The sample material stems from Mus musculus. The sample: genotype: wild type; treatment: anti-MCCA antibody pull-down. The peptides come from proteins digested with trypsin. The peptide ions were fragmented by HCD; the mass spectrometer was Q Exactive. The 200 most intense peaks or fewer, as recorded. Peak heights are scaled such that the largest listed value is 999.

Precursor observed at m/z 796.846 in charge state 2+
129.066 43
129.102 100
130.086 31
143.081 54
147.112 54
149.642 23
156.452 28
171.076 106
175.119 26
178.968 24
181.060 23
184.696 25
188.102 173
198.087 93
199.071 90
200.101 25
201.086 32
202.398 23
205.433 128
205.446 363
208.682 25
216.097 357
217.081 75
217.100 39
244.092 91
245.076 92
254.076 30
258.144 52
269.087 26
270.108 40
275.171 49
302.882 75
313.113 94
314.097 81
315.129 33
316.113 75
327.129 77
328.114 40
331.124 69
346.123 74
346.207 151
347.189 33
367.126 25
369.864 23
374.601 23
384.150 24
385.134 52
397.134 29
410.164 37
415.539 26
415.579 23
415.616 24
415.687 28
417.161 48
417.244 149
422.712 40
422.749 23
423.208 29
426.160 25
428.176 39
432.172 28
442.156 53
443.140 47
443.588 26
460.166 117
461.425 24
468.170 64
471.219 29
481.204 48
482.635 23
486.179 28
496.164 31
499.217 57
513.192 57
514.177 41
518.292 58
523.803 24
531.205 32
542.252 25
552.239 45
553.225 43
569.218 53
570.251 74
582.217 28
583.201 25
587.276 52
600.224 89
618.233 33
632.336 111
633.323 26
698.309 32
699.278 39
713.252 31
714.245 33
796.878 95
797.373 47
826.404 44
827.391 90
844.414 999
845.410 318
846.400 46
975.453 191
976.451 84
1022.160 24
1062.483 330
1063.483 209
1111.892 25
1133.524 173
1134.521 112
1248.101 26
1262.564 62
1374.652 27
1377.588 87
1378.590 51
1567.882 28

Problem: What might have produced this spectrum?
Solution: NTDQ[Deamidated]ASMPDNTAAQK (high)

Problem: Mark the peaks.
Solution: 147.112 = y1, 275.171 = y2, 346.207 = y3, 417.244 = y4, 518.292 = y5, 632.336 = y6, 844.414 = y8, 422.712 = y8 2+, 975.453 = y9, 1062.483 = y10, 1133.524 = y11, 1262.564 = y12, 1377.588 = y13, 216.097 = b2, 331.124 = b3, 460.166 = b4, 531.205 = b5, 618.233 = b6, 129.102 = y1-H2O, 130.086 = y1-NH3, 258.144 = y2-NH3, 826.404 = y8-H2O, 827.391 = y8-NH3, 198.087 = b2-H2O, 199.071 = b2-NH3, 313.113 = b3-H2O, 314.097 = b3-NH3, 442.156 = b4-H2O, 443.140 = b4-NH3, 513.192 = b5-H2O, 514.177 = b5-NH3, 600.224 = b6-H2O, 188.102 = a2, 432.172 = a4, 143.081 = AA internal, 200.101 = AQ internal, 201.086 = Q[Deamidated]A internal, 217.081 = TD internal, 245.076 = DQ[Deamidated] internal, 316.113 = DQ[Deamidated]A internal, 327.129 = PDN internal, 328.114 = TDQ[Deamidated]-H2O internal, 346.123 = TDQ[Deamidated] internal, 417.161 = TDQ[Deamidated]A internal, 428.176 = PDNT internal, 499.217 = PDNTA internal, 570.251 = PDNTAA internal, 217.100 = b2 iso1, 845.410 = y8 iso1, 976.451 = y9 iso1, 1063.483 = y10 iso1, 1134.521 = y11 iso1, 1378.590 = y13 iso1

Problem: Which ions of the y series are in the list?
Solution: y1, y2, y3, y4, y5, y6, y8, y9, y10, y11, y12 and y13.

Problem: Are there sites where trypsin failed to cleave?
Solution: The peptide contains none.